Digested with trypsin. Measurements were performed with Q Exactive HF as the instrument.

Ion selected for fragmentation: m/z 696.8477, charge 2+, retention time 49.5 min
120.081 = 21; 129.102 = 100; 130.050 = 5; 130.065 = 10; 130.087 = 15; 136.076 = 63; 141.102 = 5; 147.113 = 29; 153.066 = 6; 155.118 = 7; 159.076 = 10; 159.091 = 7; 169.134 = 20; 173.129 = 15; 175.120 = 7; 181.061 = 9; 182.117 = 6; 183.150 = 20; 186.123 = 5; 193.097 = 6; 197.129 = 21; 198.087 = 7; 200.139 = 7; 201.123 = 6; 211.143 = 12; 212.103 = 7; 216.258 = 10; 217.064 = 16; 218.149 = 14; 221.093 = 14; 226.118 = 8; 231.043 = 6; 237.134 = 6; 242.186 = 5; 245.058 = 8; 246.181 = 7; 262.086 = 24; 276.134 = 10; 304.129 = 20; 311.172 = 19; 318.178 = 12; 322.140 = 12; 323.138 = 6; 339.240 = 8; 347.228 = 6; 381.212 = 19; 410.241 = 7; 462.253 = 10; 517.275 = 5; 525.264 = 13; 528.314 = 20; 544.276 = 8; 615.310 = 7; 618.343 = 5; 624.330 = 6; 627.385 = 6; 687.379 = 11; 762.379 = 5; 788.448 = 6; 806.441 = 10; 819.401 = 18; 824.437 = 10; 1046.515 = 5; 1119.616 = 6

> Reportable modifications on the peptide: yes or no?
Yes; oxidation on M3.

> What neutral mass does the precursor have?
Take the m/z, subtract 1.00728, multiply what remains by 2, and you get 1391.681 Da.

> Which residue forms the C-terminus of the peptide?
K, that is, lysine.

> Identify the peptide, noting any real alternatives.
1. AKM[Oxidation]NLGFAYYAK - good, 90%

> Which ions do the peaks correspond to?
120.081 is immonium F | 129.102 is y1-18 | 130.087 is y1-17 | 136.076 is immonium Y | 147.113 is y1 | 200.139 is b2 | 201.123 is y2-17 | 218.149 is y2 | 276.134 is int. GFA | 318.178 is int. LGF | 381.212 is y3 | 544.276 is y4 | 615.310 is y5 | 762.379 is y6 | 819.401 is y7

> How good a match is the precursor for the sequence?
Using the theoretical m/z of 696.8527, one obtains an error of -7.1 ppm.

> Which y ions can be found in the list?
y1, y2, y3, y4, y5, y6 and y7.